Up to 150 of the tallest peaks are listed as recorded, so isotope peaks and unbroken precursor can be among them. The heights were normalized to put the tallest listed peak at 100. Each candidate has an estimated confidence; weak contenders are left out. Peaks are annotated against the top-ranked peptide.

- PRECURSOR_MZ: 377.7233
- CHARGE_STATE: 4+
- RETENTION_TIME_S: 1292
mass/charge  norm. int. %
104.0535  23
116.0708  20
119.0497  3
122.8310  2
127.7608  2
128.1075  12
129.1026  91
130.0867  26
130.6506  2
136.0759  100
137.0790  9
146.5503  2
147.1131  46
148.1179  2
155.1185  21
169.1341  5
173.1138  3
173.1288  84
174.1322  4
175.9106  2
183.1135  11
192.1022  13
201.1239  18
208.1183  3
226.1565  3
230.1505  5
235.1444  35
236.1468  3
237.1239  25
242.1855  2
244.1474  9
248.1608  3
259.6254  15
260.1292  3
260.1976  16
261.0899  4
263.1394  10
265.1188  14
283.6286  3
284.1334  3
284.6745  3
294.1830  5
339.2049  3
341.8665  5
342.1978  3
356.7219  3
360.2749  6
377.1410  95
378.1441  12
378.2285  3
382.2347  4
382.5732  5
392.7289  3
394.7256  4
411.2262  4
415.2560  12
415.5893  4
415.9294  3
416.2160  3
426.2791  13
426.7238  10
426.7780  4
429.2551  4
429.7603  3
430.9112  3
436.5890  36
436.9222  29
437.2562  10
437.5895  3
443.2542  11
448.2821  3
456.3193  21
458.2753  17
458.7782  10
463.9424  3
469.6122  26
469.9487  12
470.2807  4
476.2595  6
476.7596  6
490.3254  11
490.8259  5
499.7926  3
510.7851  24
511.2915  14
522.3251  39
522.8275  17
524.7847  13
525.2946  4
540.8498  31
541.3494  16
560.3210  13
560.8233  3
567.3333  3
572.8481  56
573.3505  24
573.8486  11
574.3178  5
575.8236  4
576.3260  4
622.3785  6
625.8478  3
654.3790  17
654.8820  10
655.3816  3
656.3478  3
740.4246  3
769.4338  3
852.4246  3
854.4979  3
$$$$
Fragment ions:
147.1131  y1
260.1976  y2
456.3193  y4
458.2753  y8^2+
522.3251  y9^2+
572.8481  y10^2+
382.2347  y10^3+
654.3790  y11^2+
436.5890  y11^3+
469.6122  y12^3+
201.1239  b2
129.1026  y1-H2O
130.0867  y1-NH3
242.1855  y2-H2O
426.2791  y8-CH4SO^2+
490.3254  y9-CH4SO^2+
540.8498  y10-CH4SO^2+
622.3785  y11-CH4SO^2+
183.1135  b2-H2O
394.7256  b7-H2O^2+
173.1288  a2
230.1505  int. TK
235.1444  int. VY-CO
237.1239  int. YT-CO
263.1394  int. VY
265.1188  int. YT
104.0535  imm(M)
136.0759  imm(Y)
137.0790  imm(Y) M+1
148.1179  y1 M+1
174.1322  a2 M+1
236.1468  int. VY-CO M+1
382.5732  y10^3+ M+1
426.7780  y8-CH4SO^2+ M+1
436.9222  y11^3+ M+1
437.2562  y11^3+ M+2
437.5895  y11^3+ M+3
458.7782  y8^2+ M+1
469.9487  y12^3+ M+1
470.2807  y12^3+ M+2
490.8259  y9-CH4SO^2+ M+1
522.8275  y9^2+ M+1
541.3494  y10-CH4SO^2+ M+1
573.3505  y10^2+ M+1
573.8486  y10^2+ M+2
654.8820  y11^2+ M+1
655.3816  y11^2+ M+2
Leading candidate: TVYTKGRVM[Oxidation]PVLK, 0.99
Modified residues: oxidation on M9 | Theoretical neutral mass: 1506.8592 Da | Cleavages seen: 8 of 12 | From protein: Beta-casein (CSN2, P05814) | Residues: 107-119 | Taxon: Homo sapiens | Residues whose order the peaks leave open: G6-M9, P10-V11

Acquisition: Material from Homo sapiens was analysed. Sample details: material: breast milk. Fragment ions were generated by HCD.